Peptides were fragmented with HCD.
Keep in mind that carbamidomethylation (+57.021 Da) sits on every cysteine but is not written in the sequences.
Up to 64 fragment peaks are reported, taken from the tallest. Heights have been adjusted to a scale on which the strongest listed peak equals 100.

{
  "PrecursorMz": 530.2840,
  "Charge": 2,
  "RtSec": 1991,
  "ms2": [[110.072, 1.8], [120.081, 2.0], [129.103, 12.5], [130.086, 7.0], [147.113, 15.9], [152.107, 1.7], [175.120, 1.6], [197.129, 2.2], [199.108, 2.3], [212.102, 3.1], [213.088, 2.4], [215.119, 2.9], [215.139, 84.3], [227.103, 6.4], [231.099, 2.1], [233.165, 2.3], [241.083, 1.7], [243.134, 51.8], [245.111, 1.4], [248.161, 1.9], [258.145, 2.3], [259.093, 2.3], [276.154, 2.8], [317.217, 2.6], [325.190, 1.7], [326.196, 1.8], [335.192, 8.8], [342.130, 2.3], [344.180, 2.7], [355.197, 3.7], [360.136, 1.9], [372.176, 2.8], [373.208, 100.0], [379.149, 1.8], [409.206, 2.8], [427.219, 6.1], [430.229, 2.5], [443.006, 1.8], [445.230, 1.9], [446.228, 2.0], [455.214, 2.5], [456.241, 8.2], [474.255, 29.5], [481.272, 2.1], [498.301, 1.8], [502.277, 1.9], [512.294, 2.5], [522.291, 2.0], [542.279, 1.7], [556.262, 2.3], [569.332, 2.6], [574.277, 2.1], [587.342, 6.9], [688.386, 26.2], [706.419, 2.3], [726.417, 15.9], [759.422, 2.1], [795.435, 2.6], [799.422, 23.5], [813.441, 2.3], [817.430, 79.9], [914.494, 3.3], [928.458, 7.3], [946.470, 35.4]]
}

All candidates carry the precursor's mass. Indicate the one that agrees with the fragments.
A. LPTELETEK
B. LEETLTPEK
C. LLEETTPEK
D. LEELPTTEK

Select B (LEETLTPEK). The matched b and y ions number 3 for A, 10 for B, 5 for C and 7 for D.

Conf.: 99%
Fragment matches: y1-H2O at 129.10, y1-NH3 at 130.09, y1 at 147.11, internal TP at 199.11, internal ET-H2O at 213.09, a2 at 215.14, internal PE at 227.10, internal ET at 231.10, internal EE-H2O at 241.08, b2 at 243.13, y2-H2O at 258.15, internal EE at 259.09, y2 at 276.15, a3 at 344.18, y3-H2O at 355.20, b3 at 372.18, y3 at 373.21, internal ETLT at 445.23, b4-H2O at 455.21, y4-H2O at 456.24, y4 at 474.26, y5-H2O at 569.33, y5 at 587.34, y6 at 688.39, y7-H2O at 799.42, y7 at 817.43, y8-H2O at 928.46, y8 at 946.47